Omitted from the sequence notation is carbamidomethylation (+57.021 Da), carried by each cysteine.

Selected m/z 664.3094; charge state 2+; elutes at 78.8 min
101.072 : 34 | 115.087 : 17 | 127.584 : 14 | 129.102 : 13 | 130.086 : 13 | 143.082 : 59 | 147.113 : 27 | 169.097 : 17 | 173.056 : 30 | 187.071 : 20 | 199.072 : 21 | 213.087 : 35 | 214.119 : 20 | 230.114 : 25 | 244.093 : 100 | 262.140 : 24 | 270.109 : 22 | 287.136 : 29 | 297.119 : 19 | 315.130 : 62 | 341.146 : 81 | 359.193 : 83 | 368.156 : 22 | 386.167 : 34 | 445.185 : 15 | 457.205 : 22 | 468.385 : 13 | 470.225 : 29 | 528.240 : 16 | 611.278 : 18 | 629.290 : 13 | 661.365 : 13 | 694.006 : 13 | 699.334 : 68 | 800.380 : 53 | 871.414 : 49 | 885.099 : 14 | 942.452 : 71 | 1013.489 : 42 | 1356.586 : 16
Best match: GDAAAAATPDQPDK [high]
Mods: none | Calculated monoisotopic mass: 1326.6052 Da | Intensity explained: 86% | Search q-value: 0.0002 | Measured neutral mass: 1326.604 Da | Residues the ladder does not order: G1-D2, P9-Q11
Annotated peaks: y_1 (147.113), y_2 (262.140), y_3 (359.193), y_6 (699.334), y_7 (800.380), y_8 (871.414), y_9 (942.452), y_10 (1013.489), b_2 (173.056), b_3 (244.093), b_4 (315.130), b_5 (386.167), b_6 (457.205), b_7 (528.240), b_8 (629.290), y_1-H2O (129.102), y_1-NH3 (130.086), y_4-NH3 (470.225), b_4-H2O (297.119), b_5-H2O (368.156), b_8-H2O (611.278), a_4 (287.136), internal AA-CO (115.087), internal AA (143.082), internal DA (187.071), internal PD (213.087), internal AAA (214.119), internal PDQ (341.146), imm(Q) (101.072)

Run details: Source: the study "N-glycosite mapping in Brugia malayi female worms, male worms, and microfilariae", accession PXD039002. Biological source: Brugia malayi. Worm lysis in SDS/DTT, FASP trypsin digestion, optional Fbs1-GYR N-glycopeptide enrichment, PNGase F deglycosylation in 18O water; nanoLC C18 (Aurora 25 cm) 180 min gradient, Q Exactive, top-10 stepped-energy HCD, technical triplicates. Conditions of this sample: material: whole worms; time: adult male; treatment: PNGase F deglycosylation in 18O water; extract: total tryptic peptides (no enrichment). The digest was prepared with trypsin. Measured on Q Exactive.